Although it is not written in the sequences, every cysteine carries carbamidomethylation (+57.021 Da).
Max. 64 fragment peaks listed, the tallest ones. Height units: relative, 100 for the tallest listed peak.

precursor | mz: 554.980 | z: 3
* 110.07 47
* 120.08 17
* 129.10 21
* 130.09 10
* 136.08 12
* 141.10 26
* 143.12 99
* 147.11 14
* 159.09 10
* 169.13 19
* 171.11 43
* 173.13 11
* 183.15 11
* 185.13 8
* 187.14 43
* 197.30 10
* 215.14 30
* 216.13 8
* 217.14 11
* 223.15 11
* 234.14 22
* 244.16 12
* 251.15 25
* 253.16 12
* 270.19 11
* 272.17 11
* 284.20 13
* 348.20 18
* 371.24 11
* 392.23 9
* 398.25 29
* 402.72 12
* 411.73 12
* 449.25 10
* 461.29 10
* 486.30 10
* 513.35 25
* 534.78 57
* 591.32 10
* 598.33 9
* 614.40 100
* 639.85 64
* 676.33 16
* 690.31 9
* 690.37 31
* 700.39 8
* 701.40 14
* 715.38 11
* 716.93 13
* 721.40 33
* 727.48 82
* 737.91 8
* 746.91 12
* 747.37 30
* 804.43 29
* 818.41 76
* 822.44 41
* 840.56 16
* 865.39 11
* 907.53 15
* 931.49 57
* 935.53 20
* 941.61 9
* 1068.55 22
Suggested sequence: GLLTPLHLAAGNRDSK [very strong, 99%]
Modifications: none
Precursor neutral mass: 1661.918 Da
What each peak is:
* 110.07 47 (H immonium)
* 120.08 17 (unassigned)
* 129.10 21 (y1-H2O)
* 130.09 10 (y1-NH3)
* 136.08 12 (unassigned)
* 141.10 26 (unassigned)
* 143.12 99 (a2)
* 147.11 14 (y1)
* 159.09 10 (unassigned)
* 169.13 19 (unassigned)
* 171.11 43 (b2)
* 173.13 11 (unassigned)
* 183.15 11 (unassigned)
* 185.13 8 (internal LA)
* 187.14 43 (internal LT-CO)
* 197.30 10 (unassigned)
* 215.14 30 (internal LT)
* 216.13 8 (y2-H2O)
* 217.14 11 (unassigned)
* 223.15 11 (internal LH-CO)
* 234.14 22 (y2)
* 244.16 12 (unassigned)
* 251.15 25 (internal LH)
* 253.16 12 (unassigned)
* 270.19 11 (unassigned)
* 272.17 11 (unassigned)
* 284.20 13 (b3)
* 348.20 18 (internal PLH)
* 371.24 11 (unassigned)
* 392.23 9 (unassigned)
* 398.25 29 (unassigned)
* 402.72 12 (unassigned)
* 411.73 12 (unassigned)
* 449.25 10 (internal TPLH)
* 461.29 10 (internal PLHL)
* 486.30 10 (unassigned)
* 513.35 25 (unassigned)
* 534.78 57 (y10²⁺)
* 591.32 10 (y11²⁺)
* 598.33 9 (unassigned)
* 614.40 100 (unassigned)
* 639.85 64 (y12²⁺)
* 676.33 16 (y6)
* 690.31 9 (unassigned)
* 690.37 31 (y13²⁺)
* 700.39 8 (unassigned)
* 701.40 14 (unassigned)
* 715.38 11 (unassigned)
* 716.93 13 (unassigned)
* 721.40 33 (unassigned)
* 727.48 82 (unassigned)
* 737.91 8 (y14-H2O²⁺)
* 746.91 12 (y14²⁺)
* 747.37 30 (y7)
* 804.43 29 (unassigned)
* 818.41 76 (y8)
* 822.44 41 (unassigned)
* 840.56 16 (unassigned)
* 865.39 11 (unassigned)
* 907.53 15 (unassigned)
* 931.49 57 (y9)
* 935.53 20 (unassigned)
* 941.61 9 (unassigned)
* 1068.55 22 (y10)

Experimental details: Species: Homo sapiens. Recorded for this sample: strain: HEK293; material: cells; extract: total proteome; method: SILAC labelling; fraction: 12. The digestion used trypsin. MS/MS fragmentation: HCD.